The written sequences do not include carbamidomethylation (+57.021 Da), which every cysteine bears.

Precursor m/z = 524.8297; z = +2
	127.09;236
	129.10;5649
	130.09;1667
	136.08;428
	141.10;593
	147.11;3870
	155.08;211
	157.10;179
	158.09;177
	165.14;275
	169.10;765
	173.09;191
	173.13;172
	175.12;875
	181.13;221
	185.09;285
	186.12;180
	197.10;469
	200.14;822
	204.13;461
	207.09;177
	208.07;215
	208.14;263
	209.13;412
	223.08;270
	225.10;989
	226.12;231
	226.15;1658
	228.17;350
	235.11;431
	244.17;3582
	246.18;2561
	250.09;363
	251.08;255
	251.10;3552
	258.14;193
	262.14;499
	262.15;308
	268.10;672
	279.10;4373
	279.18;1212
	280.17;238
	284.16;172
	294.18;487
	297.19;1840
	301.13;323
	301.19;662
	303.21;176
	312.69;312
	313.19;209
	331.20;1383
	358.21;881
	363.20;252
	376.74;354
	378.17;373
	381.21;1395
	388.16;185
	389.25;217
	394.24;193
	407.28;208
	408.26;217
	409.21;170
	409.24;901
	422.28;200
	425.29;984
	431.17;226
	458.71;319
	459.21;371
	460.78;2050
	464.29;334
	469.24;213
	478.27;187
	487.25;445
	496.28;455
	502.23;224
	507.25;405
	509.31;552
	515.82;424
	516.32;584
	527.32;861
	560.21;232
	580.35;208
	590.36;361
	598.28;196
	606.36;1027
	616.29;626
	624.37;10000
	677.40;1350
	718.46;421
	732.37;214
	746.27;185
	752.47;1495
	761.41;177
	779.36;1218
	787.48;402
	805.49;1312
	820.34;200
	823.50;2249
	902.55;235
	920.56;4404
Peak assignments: y1 = 147.11, y2 = 244.17, y3 = 331.20, y5 = 527.32, y6 = 624.37, y6^2+ = 312.69, y7 = 752.47, y7^2+ = 376.74, y8 = 823.50, y9 = 920.56, y9^2+ = 460.78, b2 = 226.15, b3 = 297.19, b4 = 425.29, b7 = 718.46, b8 = 805.49, b9 = 902.55, y1-18 = 129.10, y1-17 = 130.09, y3-18 = 313.19, y5-18 = 509.31, y6-18 = 606.36, b2-18 = 208.14, b2-17 = 209.13, b3-18 = 279.18, b3-17 = 280.17, b4-18 = 407.28, b4-17 = 408.26, b8-18 = 787.48, b8-18^2+ = 394.24, precursor-18^2+ = 515.82, precursor-17^2+ = 516.32, int(PA-28) = 141.10, int(SP-28) = 157.10, int(PA) = 169.10, int(SP) = 185.09, int(AK) = 200.14, int(PVS) = 284.16, int(PPV) = 294.18, int(PPVS) = 381.21, int(KPPV) = 422.28, int(PPVSP) = 478.27, int(PAKPPV) = 590.36
Peptide call: KPAKPPVSPK
Posterior probability: 0.99
Mods: none; Bond coverage: 8 of 9; Source protein: Caskin-1 (CASKIN1, Q8WXD9); Location: 1220-1229; Protein's organism: Homo sapiens; Residues whose order the peaks leave open: P6-V7

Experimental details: Taxon: Homo sapiens. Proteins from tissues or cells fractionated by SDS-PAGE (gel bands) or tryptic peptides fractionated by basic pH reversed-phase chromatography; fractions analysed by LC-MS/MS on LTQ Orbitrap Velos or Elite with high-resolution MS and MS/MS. The sample was digested using trypsin. How were the ions fragmented? By HCD.